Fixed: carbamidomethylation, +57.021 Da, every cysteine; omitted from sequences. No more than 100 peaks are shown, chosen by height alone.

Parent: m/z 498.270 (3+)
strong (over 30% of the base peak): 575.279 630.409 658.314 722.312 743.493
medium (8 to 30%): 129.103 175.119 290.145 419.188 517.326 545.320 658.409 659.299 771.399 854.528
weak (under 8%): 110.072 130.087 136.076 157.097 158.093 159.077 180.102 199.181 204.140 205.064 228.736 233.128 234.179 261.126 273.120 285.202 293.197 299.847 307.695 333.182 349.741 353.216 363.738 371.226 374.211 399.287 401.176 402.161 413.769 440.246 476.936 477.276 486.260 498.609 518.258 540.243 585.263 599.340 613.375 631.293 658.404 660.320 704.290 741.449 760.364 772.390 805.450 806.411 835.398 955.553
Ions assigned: 175.119 = y1 +R, 290.145 = y2 +D, 419.188 = y3 +E, 518.258 = y4 +V, 575.279 = y5 +G, 722.312 = y6 +M[+15.9949], 835.398 = y7 +I, 285.202 = b2 +RK, 545.320 = b4 +PY, 658.404 = b5 +L, 158.093 = y1-NH3, 273.120 = y2-NH3, 401.176 = y3-H2O, 402.161 = y3-NH3, 658.314 = y6-CH4SO, 771.399 = y7-CH4SO, 854.528 = b7-CH4SO, 517.326 = a4, 630.409 = a5, 476.936 = parent-CH4SO³⁺, 374.211 = int LIM[+15.9949], 136.076 = imm. Y
Interpretation: RKPYLIM[+15.9949]GVEDR
P(correct): 0.99
PTMs: oxidation on M7
Explained intensity: 68%
Bonds covered: 9 of 11
Precursor neutral mass: 1491.788 Da

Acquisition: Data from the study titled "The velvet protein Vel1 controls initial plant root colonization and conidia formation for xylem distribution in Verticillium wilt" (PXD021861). Taxonomy: Verticillium dahliae JR2. The study characterises the four velvet proteins of the plant-pathogenic fungus Verticillium dahliae (Vel1, Vel2, Vel3, Vos1) in development, secondary metabolism and tomato infection. For the proteomics part, GFP-tagged velvet proteins were affinity-purified from vegetative mycelium with GFP-Trap beads and compared with free GFP and wild-type controls to find interaction partners. Sample conditions: strain: JR2; material: mycelium; medium: potato dextrose medium; time: 72 h growth; extract: GFP-Trap affinity pull-down. Proteins were subjected to digestion with trypsin. Instrument | Q Exactive HF. The peak lists were processed by MaxQuant, which moves fragments of known charge to their 1+ m/z.